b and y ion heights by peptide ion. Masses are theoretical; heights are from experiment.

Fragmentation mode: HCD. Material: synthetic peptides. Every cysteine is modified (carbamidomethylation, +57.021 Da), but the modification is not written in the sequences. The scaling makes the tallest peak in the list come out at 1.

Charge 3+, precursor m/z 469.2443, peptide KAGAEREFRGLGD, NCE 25
[134.045, 0.01] = y1
[191.066, 0.02] = y2
[200.139, 0.01] = b2
[307.174, 0.01] = b6++
[371.696, 0.01] = b7++
[445.230, 0.01] = b8++
[457.241, 0.01] = b5
[475.246, 0.03] = y8++
[523.281, 0.01] = b9++
[539.767, 0.01] = y9++
[575.286, 0.01] = y10++
[603.797, 0.37] = y11++
[636.844, 0.01] = b12++
[639.315, 1.00] = y12++
[664.341, 0.01] = y6
[793.384, 0.01] = y7

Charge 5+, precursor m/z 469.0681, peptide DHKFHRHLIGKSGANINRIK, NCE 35
[127.050, 0.05] = b2++
[147.113, 1.00] = y1
[253.093, 0.69] = b2
[260.197, 0.08] = y2
[322.216, 0.12] = y5++
[357.858, 0.10] = b8+++
[379.238, 0.10] = y6++
[381.188, 0.07] = b3
[386.563, 0.12] = y11+++
[395.553, 0.06] = b9+++
[411.212, 0.04] = b6++
[414.756, 0.06] = y7++
[416.298, 0.12] = y3
[443.267, 0.23] = y8++
[457.258, 0.12] = b11+++
[479.741, 0.20] = b7++
[486.269, 0.05] = b12+++
[486.783, 0.53] = y9++
[528.257, 0.06] = b4
[530.341, 0.75] = y4
[536.283, 0.28] = b8++
[579.341, 0.38] = y11++
[592.825, 0.08] = b9++
[605.359, 0.07] = y16+++
[621.336, 0.12] = b10++
[643.425, 0.16] = y5
[685.384, 0.06] = b11++
[757.468, 0.14] = y6
[972.559, 0.06] = y9

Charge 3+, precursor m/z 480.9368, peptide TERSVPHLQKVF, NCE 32
[166.086, 1.00] = y1
[265.155, 0.39] = y2
[335.680, 0.10] = b6++
[404.209, 0.41] = b7++
[460.751, 0.23] = b8++
[474.231, 0.12] = b4
[524.780, 0.39] = b9++
[573.299, 0.53] = b5
[588.828, 0.37] = b10++
[638.362, 0.19] = b11++
[670.352, 0.08] = b6
[807.411, 0.19] = b7
[920.495, 0.13] = b8

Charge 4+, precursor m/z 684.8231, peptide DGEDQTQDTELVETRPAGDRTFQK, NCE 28
[147.113, 0.09] = y1
[173.056, 0.45] = b2
[302.098, 0.72] = b3
[340.198, 0.04] = y5++
[417.125, 0.45] = b4
[426.230, 0.07] = y11+++
[469.244, 0.07] = y12+++
[502.267, 0.14] = y13+++
[510.267, 0.04] = y9++
[539.962, 0.20] = y14+++
[545.184, 0.19] = b5
[582.976, 0.09] = y15+++
[588.318, 0.05] = y10++
[616.659, 0.20] = y16+++
[638.841, 0.28] = y11++
[646.231, 0.14] = b6
[655.001, 0.53] = y17+++
[697.687, 0.53] = y18+++
[703.363, 0.70] = y12++
[731.370, 1.00] = y19+++
[752.897, 0.78] = y13++
[774.056, 0.15] = y20+++
[809.439, 0.58] = y14++
[812.398, 0.33] = y21+++
[855.412, 0.03] = y22+++
[873.960, 0.40] = y15++
[924.484, 0.35] = y16++
[981.998, 0.74] = y17++
[1019.527, 0.06] = y9
[1046.027, 0.21] = y18++
[1096.551, 0.21] = y19++

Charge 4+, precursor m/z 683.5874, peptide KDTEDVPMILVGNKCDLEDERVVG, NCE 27
[175.108, 0.07] = y2
[393.187, 0.22] = b7++
[458.708, 0.06] = b8++
[515.250, 0.22] = b9++
[530.591, 0.04] = y14+++
[559.320, 0.13] = y5
[568.286, 0.05] = y15+++
[571.792, 0.19] = b10++
[589.246, 0.04] = b5
[621.326, 0.07] = b11++
[660.317, 0.08] = y11++
[674.347, 0.41] = y6
[682.012, 0.06] = y18+++
[688.315, 0.54] = b6
[717.338, 0.13] = y12++
[745.849, 1.00] = y13++
[795.383, 0.98] = y14++
[796.391, 0.18] = y21+++
[803.389, 0.26] = y7
[851.925, 0.64] = y15++
[853.081, 0.18] = b22+++
[908.434, 0.39] = b16++
[916.408, 0.60] = b8
[964.976, 0.06] = b17++
[973.987, 0.08] = y17++
[1022.514, 0.08] = y18++
[1029.492, 0.42] = b9
[1029.498, 0.42] = b18++
[1031.500, 0.08] = y9
[1142.576, 0.16] = b10

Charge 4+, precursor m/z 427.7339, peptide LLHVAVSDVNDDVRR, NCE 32
[175.119, 0.27] = y1
[215.648, 0.37] = y3++
[267.674, 0.01] = b5++
[273.161, 0.26] = y4++
[330.675, 0.08] = y5++
[364.234, 0.44] = b3
[387.696, 0.38] = y6++
[430.288, 0.07] = y3
[437.230, 0.95] = y7++
[463.303, 0.22] = b4
[494.587, 0.02] = y13+++
[494.744, 0.47] = y8++
[532.281, 0.02] = y14+++
[534.340, 0.45] = b5
[538.260, 1.00] = y9++
[545.315, 0.06] = y4
[587.794, 0.12] = y10++
[623.313, 0.16] = y11++
[633.408, 0.11] = b6
[672.847, 0.14] = y12++
[774.385, 0.02] = y6

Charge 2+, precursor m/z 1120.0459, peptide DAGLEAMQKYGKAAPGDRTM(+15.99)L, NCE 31
[187.071, 0.03] = b2
[244.093, 0.30] = b3
[357.177, 0.16] = b4
[486.219, 0.21] = b5
[536.286, 0.46] = y4
[557.257, 0.50] = b6
[688.297, 0.26] = b7
[708.334, 0.04] = y6
[712.372, 0.05] = y13++
[776.401, 0.07] = y14++
[805.387, 1.00] = y7
[816.356, 0.16] = b8
[841.921, 0.13] = y15++
[876.424, 0.41] = y8
[877.440, 0.34] = y16++
[930.457, 0.09] = b18++
[941.961, 0.15] = y17++
[944.451, 0.07] = b9
[947.461, 0.45] = y9
[980.981, 0.04] = b19++
[998.503, 0.05] = y18++
[1027.014, 0.09] = y19++
[1054.499, 0.10] = b20++
[1062.532, 0.39] = y20++
[1075.556, 0.16] = y10
[1107.514, 0.36] = b10
[1132.578, 0.46] = y11
[1164.535, 0.07] = b11
[1292.630, 0.09] = b12
[1295.641, 0.32] = y12
[1363.667, 0.12] = b13
[1423.736, 0.07] = y13
[1434.705, 0.18] = b14

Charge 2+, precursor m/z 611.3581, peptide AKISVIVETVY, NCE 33
[182.081, 1.00] = y1
[281.150, 0.65] = y2
[420.763, 0.02] = b8++
[471.287, 0.30] = b9++
[499.324, 0.16] = b5
[520.821, 0.73] = b10++
[612.408, 0.47] = b6
[711.476, 0.83] = b7
[840.519, 0.09] = b8
[941.567, 0.58] = b9
[1040.635, 0.20] = b10

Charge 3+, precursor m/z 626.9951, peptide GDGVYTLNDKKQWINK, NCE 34
[147.113, 0.29] = y1
[173.056, 0.44] = b2
[230.077, 0.66] = b3
[261.156, 0.85] = y2
[329.146, 0.15] = b4
[374.240, 0.18] = y3
[472.787, 0.09] = y7++
[530.301, 0.04] = y8++
[560.319, 0.20] = y4
[587.322, 0.23] = y9++
[596.304, 0.03] = b11++
[643.864, 0.35] = y10++
[660.333, 0.02] = b12++
[688.378, 0.14] = y5
[694.388, 0.55] = y11++
[775.920, 1.00] = y12++
[816.473, 0.18] = y6
[825.454, 0.04] = y13++
[853.965, 0.14] = y14++
[944.568, 0.12] = y7
[1059.595, 0.11] = y8
[1173.637, 0.14] = y9
[1286.722, 0.06] = y10

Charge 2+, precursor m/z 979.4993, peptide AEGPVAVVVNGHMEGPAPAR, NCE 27
[175.119, 0.09] = y1
[343.209, 0.14] = y3
[454.230, 0.16] = b5
[511.299, 0.08] = y5
[525.267, 0.26] = b6
[568.320, 0.34] = y6
[624.335, 0.41] = b7
[697.363, 0.14] = y7
[752.888, 0.20] = y15++
[822.472, 0.13] = b9
[828.403, 0.12] = y8
[850.949, 0.27] = y17++
[879.459, 0.60] = y18++
[965.462, 0.18] = y9
[1022.484, 0.42] = y10
[1130.595, 0.09] = b12
[1136.527, 0.62] = y11
[1235.595, 0.76] = y12
[1334.663, 1.00] = y13
[1433.732, 0.53] = y14
[1447.700, 0.08] = b15
[1504.769, 0.38] = y15

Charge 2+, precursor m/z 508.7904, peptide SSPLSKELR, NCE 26
[175.071, 0.05] = b2
[175.119, 0.09] = y1
[272.124, 0.02] = b3
[288.203, 0.03] = y2
[373.232, 0.02] = y6++
[385.208, 0.02] = b4
[417.246, 0.02] = y3
[421.758, 1.00] = y7++
[465.274, 0.07] = y8++
[545.341, 0.03] = y4
[632.373, 0.11] = y5
[729.378, 0.02] = b7
[745.457, 0.05] = y6
[842.509, 0.14] = y7

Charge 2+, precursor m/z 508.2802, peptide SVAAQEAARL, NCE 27
[132.102, 0.01] = y1
[187.108, 0.64] = b2
[258.145, 0.42] = b3
[288.203, 0.07] = y2
[329.182, 0.13] = b4
[344.193, 0.14] = y6++
[359.240, 0.09] = y3
[379.711, 0.05] = y7++
[415.230, 0.15] = y8++
[430.277, 0.21] = y4
[442.733, 0.06] = b9++
[457.241, 0.03] = b5
[464.764, 0.02] = y9++
[559.320, 0.41] = y5
[586.283, 0.02] = b6
[657.320, 0.01] = b7
[687.378, 0.47] = y6
[728.357, 0.01] = b8
[758.416, 0.42] = y7
[829.453, 1.00] = y8
[884.458, 0.01] = b9
[928.521, 0.01] = y9

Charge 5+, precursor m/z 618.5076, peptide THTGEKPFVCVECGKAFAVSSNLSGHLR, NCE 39
[175.119, 0.39] = y1
[213.135, 0.12] = y3++
[228.138, 0.04] = y6+++
[239.114, 0.97] = b2
[241.645, 0.05] = y4++
[266.152, 0.02] = y7+++
[285.161, 0.09] = y5++
[288.203, 0.19] = y2
[340.162, 0.15] = b3
[341.703, 0.03] = y6++
[376.190, 0.02] = b7++
[397.183, 0.03] = b4
[425.262, 0.11] = y3
[442.241, 0.02] = y8++
[449.725, 0.02] = b8++
[482.283, 0.46] = y4
[485.757, 0.04] = y9++
[499.259, 0.04] = b9++
[526.226, 0.07] = b5
[569.315, 1.00] = y5
[601.284, 0.04] = b16+++
[628.808, 0.03] = b11++
[654.321, 0.07] = b6
[682.399, 0.20] = y6
[796.442, 0.09] = y7
[801.856, 0.03] = b14++
[883.474, 0.11] = y8
[898.442, 0.03] = b8
[901.422, 0.03] = b16++
[970.506, 0.17] = y9
[997.510, 0.04] = b9
[1069.575, 0.03] = y10
[1358.718, 0.02] = y13